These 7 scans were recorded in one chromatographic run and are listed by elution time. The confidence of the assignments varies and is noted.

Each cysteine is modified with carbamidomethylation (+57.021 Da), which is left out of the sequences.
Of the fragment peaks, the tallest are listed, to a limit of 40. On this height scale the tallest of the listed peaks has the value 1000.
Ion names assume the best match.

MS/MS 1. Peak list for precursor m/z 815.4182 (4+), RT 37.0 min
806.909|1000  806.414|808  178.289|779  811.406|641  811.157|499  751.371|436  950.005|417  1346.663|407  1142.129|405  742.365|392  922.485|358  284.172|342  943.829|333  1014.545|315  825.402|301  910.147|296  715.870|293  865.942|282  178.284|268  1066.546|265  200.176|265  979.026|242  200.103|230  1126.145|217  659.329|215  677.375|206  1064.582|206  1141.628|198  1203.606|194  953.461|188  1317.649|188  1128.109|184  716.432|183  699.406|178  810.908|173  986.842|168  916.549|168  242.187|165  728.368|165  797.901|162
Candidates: unknown
Neutral mass: 3257.644 Da

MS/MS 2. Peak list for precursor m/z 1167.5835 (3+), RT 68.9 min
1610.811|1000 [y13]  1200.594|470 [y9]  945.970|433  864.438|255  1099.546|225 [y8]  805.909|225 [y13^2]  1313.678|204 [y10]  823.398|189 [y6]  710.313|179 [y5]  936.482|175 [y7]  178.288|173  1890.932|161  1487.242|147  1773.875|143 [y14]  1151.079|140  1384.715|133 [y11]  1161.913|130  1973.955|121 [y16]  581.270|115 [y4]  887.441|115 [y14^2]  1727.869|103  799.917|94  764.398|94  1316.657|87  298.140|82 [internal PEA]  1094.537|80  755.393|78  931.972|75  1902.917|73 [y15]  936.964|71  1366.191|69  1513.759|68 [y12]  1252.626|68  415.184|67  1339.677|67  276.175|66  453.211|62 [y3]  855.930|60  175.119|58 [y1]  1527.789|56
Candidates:
- R(me)IE(me)DGINQVQCSVAEYPEAITYLLEQYDR, probability 0.35
- RIE(me)D(me)GINQVQCSVAEYPEAITYLLEQYDR, probability 0.30
- R(me)IED(me)GINQVQCSVAEYPEAITYLLEQYDR, probability 0.15
Localization is not certain.
Neutral mass: 3499.729 Da

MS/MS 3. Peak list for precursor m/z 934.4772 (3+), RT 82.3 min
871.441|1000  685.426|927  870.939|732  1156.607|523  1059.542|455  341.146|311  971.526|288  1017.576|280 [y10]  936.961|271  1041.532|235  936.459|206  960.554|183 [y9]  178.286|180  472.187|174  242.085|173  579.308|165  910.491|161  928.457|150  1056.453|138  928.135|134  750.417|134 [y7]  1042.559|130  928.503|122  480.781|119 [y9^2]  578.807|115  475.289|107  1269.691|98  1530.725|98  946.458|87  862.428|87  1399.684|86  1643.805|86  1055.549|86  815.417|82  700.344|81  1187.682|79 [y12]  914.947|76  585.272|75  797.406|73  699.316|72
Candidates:
- LMPEFW(kyn)QFPTVSM(ox)GLGPIGAIYQAK, probability 0.30
- LM(ox)PEFW(kyn)QFPTVSMGLGPIGAIYQAK, probability 0.05
Localization is not certain.
Neutral mass: 2800.410 Da

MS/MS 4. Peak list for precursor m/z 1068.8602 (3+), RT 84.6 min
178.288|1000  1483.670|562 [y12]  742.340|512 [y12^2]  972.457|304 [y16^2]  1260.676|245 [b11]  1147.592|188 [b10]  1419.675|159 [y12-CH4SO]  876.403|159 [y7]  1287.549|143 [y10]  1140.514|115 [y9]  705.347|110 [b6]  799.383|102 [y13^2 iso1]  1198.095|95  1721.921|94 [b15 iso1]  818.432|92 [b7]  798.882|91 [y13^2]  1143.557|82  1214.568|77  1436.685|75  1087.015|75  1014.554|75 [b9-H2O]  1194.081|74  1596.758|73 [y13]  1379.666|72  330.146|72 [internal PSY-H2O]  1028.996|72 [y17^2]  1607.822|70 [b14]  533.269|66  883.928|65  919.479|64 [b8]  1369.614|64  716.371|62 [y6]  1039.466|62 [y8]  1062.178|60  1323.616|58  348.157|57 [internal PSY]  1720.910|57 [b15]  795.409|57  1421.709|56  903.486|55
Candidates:
- ELEGYLLTLDIPSYLPVM(ox)TYCDNQALR isolated at M+1, probability 0.90
Formula: C143H223N33O46S2
Neutral mass: 3203.559 Da (M+1 peak)

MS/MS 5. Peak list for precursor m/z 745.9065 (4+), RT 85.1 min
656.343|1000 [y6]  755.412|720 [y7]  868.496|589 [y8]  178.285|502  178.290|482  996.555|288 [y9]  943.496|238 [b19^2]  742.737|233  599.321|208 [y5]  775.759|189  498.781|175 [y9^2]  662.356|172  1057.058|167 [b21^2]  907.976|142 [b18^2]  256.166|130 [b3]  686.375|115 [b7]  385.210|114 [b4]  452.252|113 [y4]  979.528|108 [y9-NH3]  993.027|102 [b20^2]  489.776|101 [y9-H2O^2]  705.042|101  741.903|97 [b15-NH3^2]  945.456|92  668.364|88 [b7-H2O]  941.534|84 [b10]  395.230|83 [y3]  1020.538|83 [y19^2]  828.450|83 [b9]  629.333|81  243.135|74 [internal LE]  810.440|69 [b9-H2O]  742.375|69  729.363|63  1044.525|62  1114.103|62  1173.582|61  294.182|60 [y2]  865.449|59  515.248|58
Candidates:
- AALESTLAAITESLKE(me)GDAVQLVGFGTFK, probability 0.35
- AALESTLAAITE(me)SLKEGDAVQLVGFGTFK, probability 0.35
- AALESTLAAITESLKEGD(me)AVQLVGFGTFK, probability 0.15
- AALESTLAAITESLK(me)EGDAVQLVGFGTFK, probability 0.05
Localization is not certain.
Neutral mass: 2979.597 Da

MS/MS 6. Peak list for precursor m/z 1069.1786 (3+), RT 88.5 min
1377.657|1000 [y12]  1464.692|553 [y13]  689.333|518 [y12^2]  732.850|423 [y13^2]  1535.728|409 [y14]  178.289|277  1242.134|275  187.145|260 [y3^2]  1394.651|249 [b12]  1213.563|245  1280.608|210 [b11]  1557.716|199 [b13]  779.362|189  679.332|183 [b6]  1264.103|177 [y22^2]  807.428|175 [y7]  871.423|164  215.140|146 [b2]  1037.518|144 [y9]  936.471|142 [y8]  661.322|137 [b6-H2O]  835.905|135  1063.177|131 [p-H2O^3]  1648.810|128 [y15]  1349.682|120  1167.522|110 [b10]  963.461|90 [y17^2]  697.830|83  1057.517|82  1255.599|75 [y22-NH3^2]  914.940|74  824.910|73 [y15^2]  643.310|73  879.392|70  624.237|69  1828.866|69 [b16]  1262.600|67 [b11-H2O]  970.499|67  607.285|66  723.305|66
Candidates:
- TIYDSVYN(-nh3)DLINYLASPDQTEGFDDLIK, probability 0.35
Neutral mass: 3204.514 Da

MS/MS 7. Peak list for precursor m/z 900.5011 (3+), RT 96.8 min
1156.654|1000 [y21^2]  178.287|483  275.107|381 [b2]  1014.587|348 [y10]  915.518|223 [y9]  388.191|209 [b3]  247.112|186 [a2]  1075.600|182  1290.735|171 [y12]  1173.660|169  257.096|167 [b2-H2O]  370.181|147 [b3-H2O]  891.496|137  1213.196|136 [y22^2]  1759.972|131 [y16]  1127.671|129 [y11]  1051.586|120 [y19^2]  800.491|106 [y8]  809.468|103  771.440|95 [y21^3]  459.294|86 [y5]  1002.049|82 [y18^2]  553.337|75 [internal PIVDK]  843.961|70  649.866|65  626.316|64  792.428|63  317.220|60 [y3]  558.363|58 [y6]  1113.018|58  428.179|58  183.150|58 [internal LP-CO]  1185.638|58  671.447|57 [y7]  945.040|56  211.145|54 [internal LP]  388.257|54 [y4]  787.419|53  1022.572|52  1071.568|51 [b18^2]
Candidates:
- E(me)MLPIVDKPMIQYIVDEIVAAGIK, probability 0.85
Formula: C124H207N27O35S2
Neutral mass: 2698.481 Da

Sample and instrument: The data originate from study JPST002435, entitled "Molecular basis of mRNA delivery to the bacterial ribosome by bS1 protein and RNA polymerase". The sample was obtained from Escherichia coli. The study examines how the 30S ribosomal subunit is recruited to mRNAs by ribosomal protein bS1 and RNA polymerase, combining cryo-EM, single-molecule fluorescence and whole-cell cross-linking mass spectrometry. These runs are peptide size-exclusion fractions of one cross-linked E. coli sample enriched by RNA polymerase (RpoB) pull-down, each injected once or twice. The sample: fraction: peptide SEC fraction 6. The digestion used trypsin. Spectra from Orbitrap Fusion Lumos, fragmentation method HCD.